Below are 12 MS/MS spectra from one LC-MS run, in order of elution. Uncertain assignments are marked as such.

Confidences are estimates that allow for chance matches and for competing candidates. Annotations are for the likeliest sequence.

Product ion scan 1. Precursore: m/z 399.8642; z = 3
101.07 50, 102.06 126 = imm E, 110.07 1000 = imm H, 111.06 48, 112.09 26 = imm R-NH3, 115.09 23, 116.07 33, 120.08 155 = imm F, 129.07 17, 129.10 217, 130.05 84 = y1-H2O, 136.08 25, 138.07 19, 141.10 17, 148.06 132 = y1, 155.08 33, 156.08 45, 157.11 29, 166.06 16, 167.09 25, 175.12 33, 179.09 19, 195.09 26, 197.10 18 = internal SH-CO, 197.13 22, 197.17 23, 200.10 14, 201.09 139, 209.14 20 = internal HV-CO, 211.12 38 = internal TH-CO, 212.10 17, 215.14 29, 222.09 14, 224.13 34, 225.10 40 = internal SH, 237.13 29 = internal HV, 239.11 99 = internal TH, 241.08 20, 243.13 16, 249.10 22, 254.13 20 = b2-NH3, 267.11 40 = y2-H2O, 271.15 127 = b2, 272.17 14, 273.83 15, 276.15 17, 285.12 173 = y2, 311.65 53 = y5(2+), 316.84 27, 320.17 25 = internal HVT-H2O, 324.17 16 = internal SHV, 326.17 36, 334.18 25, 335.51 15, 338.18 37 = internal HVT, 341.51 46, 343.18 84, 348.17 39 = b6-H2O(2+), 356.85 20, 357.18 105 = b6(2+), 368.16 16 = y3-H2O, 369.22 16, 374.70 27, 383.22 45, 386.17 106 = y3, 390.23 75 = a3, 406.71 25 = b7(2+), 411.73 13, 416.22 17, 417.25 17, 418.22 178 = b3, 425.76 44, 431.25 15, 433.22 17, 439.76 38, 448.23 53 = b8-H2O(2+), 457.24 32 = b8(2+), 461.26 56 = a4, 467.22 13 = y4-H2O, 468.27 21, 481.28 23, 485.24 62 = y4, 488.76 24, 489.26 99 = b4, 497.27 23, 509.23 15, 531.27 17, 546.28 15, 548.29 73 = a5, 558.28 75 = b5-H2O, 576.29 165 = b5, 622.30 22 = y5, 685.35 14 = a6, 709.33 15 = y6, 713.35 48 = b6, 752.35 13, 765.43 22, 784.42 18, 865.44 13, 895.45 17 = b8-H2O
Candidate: RNFASHVTHE
Conf.: high

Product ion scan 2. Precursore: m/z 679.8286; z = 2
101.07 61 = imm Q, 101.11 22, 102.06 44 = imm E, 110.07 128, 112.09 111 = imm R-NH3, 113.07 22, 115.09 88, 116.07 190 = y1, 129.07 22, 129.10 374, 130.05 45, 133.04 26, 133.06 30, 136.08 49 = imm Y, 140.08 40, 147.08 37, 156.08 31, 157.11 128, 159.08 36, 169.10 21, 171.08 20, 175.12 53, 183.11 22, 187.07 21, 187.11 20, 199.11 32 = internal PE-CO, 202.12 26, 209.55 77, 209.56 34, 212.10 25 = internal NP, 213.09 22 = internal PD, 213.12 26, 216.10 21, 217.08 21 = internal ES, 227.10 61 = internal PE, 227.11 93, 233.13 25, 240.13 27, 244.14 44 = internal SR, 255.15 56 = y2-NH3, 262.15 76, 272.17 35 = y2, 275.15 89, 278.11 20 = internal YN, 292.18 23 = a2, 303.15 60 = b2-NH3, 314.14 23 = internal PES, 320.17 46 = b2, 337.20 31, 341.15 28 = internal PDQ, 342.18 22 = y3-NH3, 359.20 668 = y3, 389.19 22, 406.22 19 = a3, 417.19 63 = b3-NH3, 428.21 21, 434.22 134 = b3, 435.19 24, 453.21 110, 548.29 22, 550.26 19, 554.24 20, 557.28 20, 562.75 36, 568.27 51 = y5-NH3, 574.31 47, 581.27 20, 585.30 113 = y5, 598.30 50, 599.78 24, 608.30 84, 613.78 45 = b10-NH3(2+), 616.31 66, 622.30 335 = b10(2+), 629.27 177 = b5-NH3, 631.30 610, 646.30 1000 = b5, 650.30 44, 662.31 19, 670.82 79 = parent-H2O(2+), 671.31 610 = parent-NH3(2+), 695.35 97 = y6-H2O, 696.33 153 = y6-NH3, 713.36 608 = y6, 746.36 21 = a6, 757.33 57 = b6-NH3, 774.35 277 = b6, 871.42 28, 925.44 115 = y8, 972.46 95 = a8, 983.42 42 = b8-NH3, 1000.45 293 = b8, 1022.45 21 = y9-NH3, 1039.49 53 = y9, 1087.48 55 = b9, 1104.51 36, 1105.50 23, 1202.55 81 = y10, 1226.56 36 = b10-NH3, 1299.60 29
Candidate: RYNPDQPESRP
Conf.: high

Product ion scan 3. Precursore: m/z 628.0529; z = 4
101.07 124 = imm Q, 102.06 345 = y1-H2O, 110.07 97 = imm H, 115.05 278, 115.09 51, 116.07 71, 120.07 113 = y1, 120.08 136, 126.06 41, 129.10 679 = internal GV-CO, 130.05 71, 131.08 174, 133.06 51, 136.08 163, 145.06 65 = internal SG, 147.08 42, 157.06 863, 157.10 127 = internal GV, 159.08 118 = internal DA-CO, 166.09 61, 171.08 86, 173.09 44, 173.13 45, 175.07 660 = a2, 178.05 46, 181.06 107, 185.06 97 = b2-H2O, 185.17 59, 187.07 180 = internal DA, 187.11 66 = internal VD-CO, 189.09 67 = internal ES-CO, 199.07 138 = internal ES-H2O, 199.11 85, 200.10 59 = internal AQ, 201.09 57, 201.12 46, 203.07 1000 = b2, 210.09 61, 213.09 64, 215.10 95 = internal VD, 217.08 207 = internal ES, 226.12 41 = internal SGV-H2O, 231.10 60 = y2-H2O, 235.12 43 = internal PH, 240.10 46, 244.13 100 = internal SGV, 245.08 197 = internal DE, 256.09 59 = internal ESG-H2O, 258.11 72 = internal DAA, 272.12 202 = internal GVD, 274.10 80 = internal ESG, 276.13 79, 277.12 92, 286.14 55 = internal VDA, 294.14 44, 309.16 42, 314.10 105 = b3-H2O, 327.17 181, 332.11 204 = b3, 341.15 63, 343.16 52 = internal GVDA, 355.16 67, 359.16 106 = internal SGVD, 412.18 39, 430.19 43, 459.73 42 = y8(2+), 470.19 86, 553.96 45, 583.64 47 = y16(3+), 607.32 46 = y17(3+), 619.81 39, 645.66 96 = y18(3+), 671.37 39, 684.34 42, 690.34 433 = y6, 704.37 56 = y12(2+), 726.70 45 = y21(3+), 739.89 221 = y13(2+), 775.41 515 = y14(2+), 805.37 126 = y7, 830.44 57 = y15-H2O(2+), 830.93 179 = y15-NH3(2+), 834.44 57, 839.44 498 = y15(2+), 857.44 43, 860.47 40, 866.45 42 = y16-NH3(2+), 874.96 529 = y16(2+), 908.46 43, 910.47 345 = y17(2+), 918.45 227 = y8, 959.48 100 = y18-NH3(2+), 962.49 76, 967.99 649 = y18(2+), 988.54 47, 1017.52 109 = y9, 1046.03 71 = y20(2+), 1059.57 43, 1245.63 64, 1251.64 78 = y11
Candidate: SDESGVDAAQAARPHVLDGREVET
Conf.: high

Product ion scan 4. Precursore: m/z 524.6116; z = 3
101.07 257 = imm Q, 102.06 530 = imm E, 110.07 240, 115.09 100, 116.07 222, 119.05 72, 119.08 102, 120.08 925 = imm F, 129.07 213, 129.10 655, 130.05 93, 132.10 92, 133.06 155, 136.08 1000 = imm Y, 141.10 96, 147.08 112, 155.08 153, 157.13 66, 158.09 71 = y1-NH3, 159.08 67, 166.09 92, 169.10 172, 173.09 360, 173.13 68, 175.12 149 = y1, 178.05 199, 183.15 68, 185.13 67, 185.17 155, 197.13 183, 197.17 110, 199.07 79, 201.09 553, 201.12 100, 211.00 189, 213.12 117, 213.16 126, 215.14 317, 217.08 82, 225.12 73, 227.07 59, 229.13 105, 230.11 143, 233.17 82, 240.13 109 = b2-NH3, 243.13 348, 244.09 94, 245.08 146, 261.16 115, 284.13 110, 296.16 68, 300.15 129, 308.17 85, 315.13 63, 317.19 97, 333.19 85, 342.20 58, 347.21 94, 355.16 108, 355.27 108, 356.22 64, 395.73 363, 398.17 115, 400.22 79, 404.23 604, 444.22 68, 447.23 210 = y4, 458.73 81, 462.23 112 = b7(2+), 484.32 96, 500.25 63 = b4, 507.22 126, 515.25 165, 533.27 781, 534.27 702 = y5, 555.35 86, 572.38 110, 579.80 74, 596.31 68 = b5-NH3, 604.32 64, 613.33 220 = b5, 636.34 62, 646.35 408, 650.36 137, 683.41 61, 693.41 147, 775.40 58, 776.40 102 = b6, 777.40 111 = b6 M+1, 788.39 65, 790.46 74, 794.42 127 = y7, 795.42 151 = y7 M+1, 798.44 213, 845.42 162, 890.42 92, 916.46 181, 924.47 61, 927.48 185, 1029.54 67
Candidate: KQENIYFISGQSR via the M+2 peak
Conf.: fairly high

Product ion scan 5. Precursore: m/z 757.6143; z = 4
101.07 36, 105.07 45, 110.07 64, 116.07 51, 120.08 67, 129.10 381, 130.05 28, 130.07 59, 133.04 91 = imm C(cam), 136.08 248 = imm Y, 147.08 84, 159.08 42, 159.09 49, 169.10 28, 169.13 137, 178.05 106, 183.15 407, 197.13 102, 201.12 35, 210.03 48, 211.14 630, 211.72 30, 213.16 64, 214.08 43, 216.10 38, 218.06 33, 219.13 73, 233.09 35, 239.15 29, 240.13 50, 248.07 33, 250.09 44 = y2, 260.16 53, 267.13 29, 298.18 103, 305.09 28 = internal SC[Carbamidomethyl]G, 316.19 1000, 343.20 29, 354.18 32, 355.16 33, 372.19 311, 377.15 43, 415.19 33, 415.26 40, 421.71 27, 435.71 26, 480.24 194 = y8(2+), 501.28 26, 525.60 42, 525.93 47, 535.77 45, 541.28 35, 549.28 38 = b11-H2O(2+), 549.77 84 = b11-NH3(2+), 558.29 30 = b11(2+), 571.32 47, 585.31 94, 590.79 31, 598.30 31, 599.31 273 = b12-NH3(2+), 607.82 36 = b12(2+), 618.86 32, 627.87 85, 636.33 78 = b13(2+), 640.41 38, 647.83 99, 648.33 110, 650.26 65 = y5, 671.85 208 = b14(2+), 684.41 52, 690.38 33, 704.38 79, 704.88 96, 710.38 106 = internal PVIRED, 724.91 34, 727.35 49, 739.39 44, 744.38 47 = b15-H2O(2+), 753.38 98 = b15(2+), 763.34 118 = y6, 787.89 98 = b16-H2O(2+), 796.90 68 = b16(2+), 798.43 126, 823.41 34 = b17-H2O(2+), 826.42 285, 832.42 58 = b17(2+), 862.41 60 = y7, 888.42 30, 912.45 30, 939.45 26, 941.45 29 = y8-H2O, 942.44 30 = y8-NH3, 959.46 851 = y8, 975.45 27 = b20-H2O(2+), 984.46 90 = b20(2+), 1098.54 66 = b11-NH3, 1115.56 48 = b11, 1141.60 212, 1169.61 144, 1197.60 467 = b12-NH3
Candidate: KRILEGC[Carbamidomethyl]GGGSVGAYSASC[Carbamidomethyl]GVPVIREDC[Carbamidomethyl]A via the M+2 peak
Conf.: high

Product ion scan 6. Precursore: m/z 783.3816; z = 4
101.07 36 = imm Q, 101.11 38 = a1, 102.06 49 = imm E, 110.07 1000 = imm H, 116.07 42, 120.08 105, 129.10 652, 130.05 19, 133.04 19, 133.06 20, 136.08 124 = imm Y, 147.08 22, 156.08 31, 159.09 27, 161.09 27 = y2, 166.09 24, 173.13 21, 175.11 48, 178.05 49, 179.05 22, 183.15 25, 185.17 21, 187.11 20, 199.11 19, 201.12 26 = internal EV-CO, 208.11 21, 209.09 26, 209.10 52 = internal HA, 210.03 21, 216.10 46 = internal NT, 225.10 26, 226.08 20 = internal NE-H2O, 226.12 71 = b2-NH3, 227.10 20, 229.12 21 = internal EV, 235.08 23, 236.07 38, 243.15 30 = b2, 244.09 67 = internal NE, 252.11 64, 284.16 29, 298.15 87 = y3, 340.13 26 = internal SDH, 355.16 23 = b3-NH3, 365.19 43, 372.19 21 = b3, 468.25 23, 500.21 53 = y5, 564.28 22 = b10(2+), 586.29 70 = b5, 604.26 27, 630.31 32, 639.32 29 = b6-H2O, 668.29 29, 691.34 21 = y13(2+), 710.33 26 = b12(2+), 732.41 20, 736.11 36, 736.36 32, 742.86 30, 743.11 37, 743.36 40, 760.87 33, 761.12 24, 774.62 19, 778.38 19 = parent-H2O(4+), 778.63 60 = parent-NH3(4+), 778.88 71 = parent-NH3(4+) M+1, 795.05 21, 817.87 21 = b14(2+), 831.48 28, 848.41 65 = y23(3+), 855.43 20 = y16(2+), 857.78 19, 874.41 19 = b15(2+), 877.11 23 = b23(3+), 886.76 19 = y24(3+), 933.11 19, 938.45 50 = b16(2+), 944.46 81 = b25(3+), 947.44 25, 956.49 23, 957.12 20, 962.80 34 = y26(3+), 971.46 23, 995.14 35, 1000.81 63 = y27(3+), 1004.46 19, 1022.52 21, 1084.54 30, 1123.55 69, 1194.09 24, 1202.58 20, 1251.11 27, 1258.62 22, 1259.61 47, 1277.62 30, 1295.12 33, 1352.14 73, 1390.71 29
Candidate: KNEVDARNEAYENTLQQGRALLDSDHAA via the M+2 peak
Conf.: fairly high

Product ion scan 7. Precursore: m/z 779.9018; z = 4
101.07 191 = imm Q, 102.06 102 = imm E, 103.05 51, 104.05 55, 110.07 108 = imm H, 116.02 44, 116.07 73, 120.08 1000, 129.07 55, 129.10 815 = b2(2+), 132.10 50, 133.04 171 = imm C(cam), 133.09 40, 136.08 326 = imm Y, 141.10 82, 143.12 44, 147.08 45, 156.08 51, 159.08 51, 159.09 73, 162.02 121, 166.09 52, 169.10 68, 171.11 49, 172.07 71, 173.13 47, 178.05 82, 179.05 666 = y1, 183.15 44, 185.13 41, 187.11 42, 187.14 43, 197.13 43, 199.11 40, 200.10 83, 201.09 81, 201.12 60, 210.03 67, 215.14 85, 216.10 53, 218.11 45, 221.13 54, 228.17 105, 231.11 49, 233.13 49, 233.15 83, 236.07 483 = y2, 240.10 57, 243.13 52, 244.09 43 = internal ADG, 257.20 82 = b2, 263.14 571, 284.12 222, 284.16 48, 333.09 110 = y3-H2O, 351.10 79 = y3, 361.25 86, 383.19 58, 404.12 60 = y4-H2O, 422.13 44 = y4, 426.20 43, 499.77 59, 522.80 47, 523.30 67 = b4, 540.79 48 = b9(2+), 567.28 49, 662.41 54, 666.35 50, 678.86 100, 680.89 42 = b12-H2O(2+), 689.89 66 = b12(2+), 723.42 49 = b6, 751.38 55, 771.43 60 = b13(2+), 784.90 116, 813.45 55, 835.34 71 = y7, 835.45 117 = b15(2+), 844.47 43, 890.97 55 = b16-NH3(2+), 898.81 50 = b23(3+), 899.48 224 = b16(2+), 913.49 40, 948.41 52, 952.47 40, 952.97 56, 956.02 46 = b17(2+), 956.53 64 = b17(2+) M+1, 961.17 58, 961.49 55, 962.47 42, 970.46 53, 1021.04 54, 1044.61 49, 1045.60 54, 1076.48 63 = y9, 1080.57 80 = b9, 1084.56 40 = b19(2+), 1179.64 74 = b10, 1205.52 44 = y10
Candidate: KKHESLIEDVKAYGAQIEQLREQADGC[Carbamidomethyl] via the M+1 peak
Conf.: fairly high

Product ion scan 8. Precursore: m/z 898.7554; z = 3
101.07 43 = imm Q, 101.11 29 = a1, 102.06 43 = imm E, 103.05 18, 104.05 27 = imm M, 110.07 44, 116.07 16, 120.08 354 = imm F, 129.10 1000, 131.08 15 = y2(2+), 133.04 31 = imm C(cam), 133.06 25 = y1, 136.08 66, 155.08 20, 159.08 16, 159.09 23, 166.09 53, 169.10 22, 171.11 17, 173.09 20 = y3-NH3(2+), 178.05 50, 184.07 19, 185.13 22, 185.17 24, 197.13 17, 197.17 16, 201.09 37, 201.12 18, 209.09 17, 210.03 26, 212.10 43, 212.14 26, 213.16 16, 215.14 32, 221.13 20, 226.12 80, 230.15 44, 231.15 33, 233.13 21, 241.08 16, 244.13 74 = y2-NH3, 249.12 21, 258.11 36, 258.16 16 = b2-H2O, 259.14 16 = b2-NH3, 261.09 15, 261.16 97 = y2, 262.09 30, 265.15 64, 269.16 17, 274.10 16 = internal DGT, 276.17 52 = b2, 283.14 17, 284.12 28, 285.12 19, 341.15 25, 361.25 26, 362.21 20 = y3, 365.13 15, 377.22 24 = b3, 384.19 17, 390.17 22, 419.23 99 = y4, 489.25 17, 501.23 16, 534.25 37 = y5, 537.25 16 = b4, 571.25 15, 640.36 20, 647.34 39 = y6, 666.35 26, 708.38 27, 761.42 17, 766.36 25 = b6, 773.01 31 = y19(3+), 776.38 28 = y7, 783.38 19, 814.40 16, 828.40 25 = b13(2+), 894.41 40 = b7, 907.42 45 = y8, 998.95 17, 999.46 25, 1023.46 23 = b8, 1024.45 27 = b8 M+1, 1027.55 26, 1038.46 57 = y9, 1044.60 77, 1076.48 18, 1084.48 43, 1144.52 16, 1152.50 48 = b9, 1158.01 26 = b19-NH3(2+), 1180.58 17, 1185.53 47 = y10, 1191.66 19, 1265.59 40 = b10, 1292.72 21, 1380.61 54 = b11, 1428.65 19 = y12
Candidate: KFTC[Carbamidomethyl]TQQEEIDKFMMELDGTKN via the M+1 peak
Conf.: fairly high

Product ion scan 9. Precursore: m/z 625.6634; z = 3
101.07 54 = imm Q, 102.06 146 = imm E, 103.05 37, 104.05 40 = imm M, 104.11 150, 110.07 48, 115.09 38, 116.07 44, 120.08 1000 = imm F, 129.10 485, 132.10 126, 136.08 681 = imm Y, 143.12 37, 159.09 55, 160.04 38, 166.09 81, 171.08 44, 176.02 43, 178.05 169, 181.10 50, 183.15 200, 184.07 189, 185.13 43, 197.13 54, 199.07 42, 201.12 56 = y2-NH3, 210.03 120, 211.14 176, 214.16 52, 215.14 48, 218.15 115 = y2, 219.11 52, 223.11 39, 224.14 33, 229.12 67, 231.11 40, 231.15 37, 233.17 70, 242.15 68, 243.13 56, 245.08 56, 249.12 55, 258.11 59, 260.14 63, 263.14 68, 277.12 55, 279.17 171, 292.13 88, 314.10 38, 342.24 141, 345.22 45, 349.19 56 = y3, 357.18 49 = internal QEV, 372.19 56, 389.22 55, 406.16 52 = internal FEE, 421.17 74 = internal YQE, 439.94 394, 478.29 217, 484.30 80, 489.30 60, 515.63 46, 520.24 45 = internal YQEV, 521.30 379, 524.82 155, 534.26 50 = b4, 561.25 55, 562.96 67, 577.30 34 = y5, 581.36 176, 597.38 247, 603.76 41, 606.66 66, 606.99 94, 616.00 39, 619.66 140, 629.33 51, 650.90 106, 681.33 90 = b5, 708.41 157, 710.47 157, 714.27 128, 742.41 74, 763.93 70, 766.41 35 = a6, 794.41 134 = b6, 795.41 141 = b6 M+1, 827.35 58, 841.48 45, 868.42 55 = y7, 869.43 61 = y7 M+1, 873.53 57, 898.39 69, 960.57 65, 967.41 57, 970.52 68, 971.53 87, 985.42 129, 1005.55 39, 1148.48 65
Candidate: KFEEFLPIYQEVMKA via the M+3 peak
Conf.: fairly high

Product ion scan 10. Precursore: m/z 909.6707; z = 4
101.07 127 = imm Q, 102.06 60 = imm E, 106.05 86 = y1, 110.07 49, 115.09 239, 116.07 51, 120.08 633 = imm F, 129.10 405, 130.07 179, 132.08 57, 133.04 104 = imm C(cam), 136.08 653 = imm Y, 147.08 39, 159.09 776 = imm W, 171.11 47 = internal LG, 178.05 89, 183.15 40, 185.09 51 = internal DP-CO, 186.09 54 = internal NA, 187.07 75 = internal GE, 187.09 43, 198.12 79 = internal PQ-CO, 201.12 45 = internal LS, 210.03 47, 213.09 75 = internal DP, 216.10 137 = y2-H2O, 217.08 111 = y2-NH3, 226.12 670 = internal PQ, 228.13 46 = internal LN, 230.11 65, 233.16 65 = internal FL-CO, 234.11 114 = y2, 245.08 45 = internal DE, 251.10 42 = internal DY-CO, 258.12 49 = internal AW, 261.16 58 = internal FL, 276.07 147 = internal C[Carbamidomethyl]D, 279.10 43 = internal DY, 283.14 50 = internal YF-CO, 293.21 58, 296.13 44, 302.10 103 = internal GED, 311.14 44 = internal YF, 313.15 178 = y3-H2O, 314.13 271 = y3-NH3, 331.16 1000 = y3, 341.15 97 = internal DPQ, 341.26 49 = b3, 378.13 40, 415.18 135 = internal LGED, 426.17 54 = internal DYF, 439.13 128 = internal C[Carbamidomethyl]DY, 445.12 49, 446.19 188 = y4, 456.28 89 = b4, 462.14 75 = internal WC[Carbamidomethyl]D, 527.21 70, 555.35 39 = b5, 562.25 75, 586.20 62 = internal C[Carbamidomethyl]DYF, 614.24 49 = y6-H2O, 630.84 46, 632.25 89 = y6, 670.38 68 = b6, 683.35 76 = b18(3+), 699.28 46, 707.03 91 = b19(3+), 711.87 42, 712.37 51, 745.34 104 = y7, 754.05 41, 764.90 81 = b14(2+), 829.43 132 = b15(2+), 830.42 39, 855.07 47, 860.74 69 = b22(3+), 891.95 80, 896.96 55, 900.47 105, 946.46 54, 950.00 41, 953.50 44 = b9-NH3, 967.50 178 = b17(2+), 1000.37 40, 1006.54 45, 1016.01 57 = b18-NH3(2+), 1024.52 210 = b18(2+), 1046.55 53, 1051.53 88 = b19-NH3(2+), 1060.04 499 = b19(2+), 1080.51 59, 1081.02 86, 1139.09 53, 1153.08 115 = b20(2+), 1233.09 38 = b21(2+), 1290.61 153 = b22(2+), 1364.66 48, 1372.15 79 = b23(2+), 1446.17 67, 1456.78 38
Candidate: KVLDVDKDGRLSSDEYLNAWC[Carbamidomethyl]DYFLGEDPQS via the M+1 peak
Conf.: high

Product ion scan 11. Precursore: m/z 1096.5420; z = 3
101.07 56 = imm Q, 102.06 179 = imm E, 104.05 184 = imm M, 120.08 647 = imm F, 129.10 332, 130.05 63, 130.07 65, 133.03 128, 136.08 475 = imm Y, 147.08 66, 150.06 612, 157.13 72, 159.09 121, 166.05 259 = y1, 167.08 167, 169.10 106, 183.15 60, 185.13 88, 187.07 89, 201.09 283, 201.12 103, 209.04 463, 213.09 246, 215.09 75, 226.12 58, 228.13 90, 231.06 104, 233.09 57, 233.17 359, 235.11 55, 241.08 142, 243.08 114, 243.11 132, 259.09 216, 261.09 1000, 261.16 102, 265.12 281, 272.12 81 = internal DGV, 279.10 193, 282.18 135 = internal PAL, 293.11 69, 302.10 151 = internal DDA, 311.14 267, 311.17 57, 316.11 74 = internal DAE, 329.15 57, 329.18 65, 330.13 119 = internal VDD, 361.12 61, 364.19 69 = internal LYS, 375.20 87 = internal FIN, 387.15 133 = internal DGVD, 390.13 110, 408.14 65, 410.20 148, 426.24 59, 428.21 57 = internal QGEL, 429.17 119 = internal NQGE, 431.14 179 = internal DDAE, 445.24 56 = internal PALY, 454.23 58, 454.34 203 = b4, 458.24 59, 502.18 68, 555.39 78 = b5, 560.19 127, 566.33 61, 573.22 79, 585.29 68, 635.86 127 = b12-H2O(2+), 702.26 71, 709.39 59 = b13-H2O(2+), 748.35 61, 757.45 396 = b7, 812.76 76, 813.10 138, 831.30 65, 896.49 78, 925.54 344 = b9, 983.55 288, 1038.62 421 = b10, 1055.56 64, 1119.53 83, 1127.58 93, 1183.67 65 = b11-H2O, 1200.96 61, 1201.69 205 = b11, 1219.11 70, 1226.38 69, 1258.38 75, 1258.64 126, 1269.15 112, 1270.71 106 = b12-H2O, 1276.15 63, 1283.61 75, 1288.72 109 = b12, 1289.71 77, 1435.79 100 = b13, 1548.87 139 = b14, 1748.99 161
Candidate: KLLVTSDPALYSFINQGELSIDGVDDAEEM[Oxidation] via the M+2 peak
Conf.: medium
Competing matches: KLLVTSDPALYSFIN[Deamidated]QGELSIDGVDDAEEM[Oxidation] via the M+1 peak [very low]

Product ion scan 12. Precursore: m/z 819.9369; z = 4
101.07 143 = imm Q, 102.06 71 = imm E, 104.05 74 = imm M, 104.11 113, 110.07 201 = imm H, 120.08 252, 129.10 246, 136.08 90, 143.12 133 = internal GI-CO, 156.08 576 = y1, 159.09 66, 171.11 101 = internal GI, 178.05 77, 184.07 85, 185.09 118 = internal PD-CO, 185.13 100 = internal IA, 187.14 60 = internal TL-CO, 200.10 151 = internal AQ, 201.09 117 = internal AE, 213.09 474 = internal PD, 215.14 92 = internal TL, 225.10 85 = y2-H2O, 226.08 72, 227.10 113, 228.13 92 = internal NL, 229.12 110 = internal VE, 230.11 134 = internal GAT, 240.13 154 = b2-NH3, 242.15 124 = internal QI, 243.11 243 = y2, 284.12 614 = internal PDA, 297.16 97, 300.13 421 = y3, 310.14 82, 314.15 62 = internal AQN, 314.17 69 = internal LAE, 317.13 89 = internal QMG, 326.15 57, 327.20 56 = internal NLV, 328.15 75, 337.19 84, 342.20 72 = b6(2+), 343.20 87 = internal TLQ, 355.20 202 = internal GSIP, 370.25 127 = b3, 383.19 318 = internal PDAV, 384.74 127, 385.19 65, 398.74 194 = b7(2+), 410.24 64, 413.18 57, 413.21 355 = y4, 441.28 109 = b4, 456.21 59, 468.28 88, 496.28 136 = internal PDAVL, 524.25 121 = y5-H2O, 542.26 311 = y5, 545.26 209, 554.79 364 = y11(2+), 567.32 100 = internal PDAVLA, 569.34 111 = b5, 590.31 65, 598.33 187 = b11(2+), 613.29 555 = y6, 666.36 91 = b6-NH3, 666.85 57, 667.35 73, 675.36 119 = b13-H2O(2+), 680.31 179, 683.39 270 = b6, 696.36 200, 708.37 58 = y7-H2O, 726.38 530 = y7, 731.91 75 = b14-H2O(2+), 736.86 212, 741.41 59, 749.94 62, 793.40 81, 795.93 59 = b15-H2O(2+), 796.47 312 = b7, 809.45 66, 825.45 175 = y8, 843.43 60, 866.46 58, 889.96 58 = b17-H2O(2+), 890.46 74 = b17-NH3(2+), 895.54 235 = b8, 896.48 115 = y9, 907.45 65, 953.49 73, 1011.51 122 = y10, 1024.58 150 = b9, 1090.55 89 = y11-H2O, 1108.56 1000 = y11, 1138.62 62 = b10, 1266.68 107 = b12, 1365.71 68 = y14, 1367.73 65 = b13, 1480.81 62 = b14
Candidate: KQIAQNLVENGATLQMGIGSIPDAVLAELGSH via the M+2 peak
Conf.: high

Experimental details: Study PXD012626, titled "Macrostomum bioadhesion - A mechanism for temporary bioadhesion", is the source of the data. Derived from Macrostomum lignano. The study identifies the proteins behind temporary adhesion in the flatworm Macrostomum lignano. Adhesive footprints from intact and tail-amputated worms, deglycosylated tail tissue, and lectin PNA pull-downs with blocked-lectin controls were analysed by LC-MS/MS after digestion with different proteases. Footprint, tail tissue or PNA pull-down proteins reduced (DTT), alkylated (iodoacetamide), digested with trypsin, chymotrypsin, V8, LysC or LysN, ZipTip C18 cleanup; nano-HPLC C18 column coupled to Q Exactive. Experimental condition: strain: DV1; material: tail tissue; extract: deglycosylated. The protease here was Lys-N. Acquisition details: instrument Q Exactive, fragmentation HCD.